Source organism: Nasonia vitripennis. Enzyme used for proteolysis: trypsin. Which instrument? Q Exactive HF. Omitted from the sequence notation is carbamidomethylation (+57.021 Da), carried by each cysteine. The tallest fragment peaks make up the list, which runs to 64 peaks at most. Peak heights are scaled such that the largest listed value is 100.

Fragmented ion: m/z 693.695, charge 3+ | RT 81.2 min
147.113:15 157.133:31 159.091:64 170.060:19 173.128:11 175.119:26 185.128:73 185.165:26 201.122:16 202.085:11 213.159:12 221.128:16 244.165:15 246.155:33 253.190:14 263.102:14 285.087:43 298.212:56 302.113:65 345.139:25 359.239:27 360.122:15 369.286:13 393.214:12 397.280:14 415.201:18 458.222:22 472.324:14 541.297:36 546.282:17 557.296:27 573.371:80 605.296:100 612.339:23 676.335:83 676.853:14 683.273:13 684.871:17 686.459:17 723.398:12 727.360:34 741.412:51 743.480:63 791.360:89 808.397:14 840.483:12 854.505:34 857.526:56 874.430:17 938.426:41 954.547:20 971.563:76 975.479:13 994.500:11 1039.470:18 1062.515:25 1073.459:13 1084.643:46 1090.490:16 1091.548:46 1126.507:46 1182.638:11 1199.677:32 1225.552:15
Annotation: y1 = 147.113; y3 = 393.214; y5 = 605.296; y6 = 676.335; y7 = 791.360; y8 = 938.426; y9 = 1039.470; y10 = 1126.507; b2 = 185.128; b3 = 298.212; b4 = 397.280; b8 = 741.412; b9 = 854.505; y5-CH4SO = 541.297; y7-CH4SO = 727.360; y8-CH4SO = 874.430; y9-CH4SO = 975.479; y10-CH4SO = 1062.515; b8-H2O = 723.398; a2 = 157.133; a4 = 369.286; int(TGGE) = 345.139; int(PDM(+15.99)) = 360.122
Proposed sequence: LALVTGGEIVSTFDAPDM(+15.99)VK
Probability correct: 99%
Modified residues: oxidation on M18; Formula: C92H151N21O31S; Explained intensity: 44%; Bond coverage: 13 of 19; Taxon: Nasonia vitripennis; Neutral mass: 2078.063 Da; Residues whose order the peaks leave open: L1-A2, T5-E8, P16-D17, M18-V19
Looks chimeric with: WDLNNGITLIAR (2+, m/z 693.38): y1 = 175.119; y2 = 246.155; b2 = 302.113; y3 = 359.239; y4 = 472.324; y5 = 573.371; y6 = 686.459; y7 = 743.480; y9 = 971.563; y10 = 1084.643; y11 = 1199.677